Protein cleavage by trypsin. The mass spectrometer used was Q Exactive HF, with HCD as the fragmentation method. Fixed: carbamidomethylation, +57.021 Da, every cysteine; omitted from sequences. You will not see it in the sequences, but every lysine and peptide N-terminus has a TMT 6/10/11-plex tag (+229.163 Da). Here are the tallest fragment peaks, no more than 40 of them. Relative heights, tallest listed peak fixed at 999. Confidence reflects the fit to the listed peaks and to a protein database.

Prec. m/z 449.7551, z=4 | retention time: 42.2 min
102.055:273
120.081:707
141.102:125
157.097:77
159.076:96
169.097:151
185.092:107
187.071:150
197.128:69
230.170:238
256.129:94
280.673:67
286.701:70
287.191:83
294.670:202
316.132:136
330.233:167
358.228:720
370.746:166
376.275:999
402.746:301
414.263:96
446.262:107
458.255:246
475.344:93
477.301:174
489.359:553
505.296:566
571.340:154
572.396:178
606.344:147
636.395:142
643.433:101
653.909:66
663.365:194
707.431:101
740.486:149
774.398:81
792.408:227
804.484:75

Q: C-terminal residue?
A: Lysine, symbol K.

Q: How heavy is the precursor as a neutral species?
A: By the relation M = (m/z − 1.00728) × 4, M is 1794.991 Da.

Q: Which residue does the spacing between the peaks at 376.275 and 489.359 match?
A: Subtraction gives 113.084, which matches the residue mass of leucine or isoleucine (L/I) (113.084).

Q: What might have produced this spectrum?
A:
#1 GAFTGEISPAM[Oxidation]IK, 99%

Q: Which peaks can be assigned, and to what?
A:
m/z 376.275: y1
m/z 489.359: y2
m/z 636.395: y3
m/z 707.431: y4
m/z 804.484: y5
m/z 402.746: y5++
m/z 446.262: y6++
m/z 287.191: b1
m/z 358.228: b2
m/z 505.296: b3
m/z 606.344: b4
m/z 663.365: b5
m/z 792.408: b6
m/z 572.396: y3-CH4SO
m/z 643.433: y4-CH4SO
m/z 740.486: y5-CH4SO
m/z 370.746: y5-CH4SO++
m/z 414.263: y6-CH4SO++
m/z 774.398: b6-H2O
m/z 330.233: a2
m/z 477.301: a3
m/z 141.102: int PA-CO
m/z 157.097: int SP-CO
m/z 159.076: int TG
m/z 169.097: int PA
m/z 185.092: int SP
m/z 187.071: int GE
m/z 256.129: int SPA
m/z 316.132: int PAM[Oxidation]
m/z 102.055: imm E
m/z 120.081: imm F
m/z 230.170: whole tag

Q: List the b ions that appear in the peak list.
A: b1, b2, b3, b4, b5 and b6.

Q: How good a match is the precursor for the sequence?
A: The error is -2.4 ppm, given a calculated m/z of 449.7562.

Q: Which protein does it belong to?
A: Triosephosphate isomerase (E2IQA7), residues 72 to 84.

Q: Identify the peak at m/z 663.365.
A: m/z 663.365: b5, the first 5 residues (GAFTG), charge 1+.